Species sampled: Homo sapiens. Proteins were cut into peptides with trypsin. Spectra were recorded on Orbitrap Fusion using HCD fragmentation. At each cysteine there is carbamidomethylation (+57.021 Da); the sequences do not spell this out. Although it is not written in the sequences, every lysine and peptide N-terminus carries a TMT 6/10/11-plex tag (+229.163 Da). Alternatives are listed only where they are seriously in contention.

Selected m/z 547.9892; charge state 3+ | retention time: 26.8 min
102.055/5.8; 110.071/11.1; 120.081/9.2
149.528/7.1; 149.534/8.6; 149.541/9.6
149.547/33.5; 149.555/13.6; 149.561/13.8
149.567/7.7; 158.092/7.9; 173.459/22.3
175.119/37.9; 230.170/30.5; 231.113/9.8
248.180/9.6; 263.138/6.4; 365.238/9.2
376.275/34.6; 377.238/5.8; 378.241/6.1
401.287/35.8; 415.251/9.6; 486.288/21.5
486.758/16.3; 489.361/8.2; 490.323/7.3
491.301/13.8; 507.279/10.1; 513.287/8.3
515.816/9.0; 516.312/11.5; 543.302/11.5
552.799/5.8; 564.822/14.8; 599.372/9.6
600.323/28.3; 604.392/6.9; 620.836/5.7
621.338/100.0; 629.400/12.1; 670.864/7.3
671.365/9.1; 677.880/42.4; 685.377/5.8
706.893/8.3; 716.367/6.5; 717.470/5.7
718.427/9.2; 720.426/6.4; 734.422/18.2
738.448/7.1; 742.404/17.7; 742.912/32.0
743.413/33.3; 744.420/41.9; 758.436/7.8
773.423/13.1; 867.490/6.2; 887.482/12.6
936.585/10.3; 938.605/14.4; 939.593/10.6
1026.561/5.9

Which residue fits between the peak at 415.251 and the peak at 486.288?
That is a gap of 71.037, so it matches alanine (A) (residue mass 71.037).

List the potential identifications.
NAALREELDLLR (0.99)

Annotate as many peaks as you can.
175.119,y1
401.287,y3
516.312,y4
629.400,y5
758.436,y6
887.482,y7
415.251,b2
486.288,b3
599.372,b4
378.241,b5++
507.279,b7++
621.338,b9++
677.880,b10++
734.422,b11++
158.092,y1-NH3
1026.561,y8-NH3
513.287,y8-H2O++
738.448,b5-NH3
867.490,b6-NH3
102.055,Imm-E
230.170,intact tag

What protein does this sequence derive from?
Outer dynein arm-docking complex subunit 1 (ODAD1, Q96M63), residues 136 to 147.

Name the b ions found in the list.
b2, b3, b4, b5, b7, b9, b10 and b11.